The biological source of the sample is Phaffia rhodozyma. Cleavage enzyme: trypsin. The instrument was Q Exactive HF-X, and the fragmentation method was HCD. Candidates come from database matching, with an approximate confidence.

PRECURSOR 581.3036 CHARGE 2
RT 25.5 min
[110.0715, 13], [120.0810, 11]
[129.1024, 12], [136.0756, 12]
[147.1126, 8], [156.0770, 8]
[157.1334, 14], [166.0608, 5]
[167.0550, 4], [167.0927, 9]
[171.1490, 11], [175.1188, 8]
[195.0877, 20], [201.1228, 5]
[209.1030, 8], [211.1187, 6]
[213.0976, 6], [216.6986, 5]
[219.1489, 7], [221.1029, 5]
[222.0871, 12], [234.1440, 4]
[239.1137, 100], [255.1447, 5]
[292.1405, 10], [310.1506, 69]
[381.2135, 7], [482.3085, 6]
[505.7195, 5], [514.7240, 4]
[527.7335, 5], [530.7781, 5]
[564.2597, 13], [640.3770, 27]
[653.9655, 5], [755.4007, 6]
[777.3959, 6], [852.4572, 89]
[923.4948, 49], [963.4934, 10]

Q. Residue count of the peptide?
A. Number of residues: 11.

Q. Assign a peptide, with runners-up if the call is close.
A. THAPDGTPLPR
Estimated confidence: 0.99

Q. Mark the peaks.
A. b2 239.1137, y8 852.4572, b3 310.1506, y9 923.4948, y6 640.3770, immonium H 110.0715, b3-H2O 292.1405, y1 175.1188, int HA 209.1030, a2 211.1187, y4 482.3085, y7 755.4007, y2-NH3 255.1447, b2-H2O 221.1029, y10++ 530.7781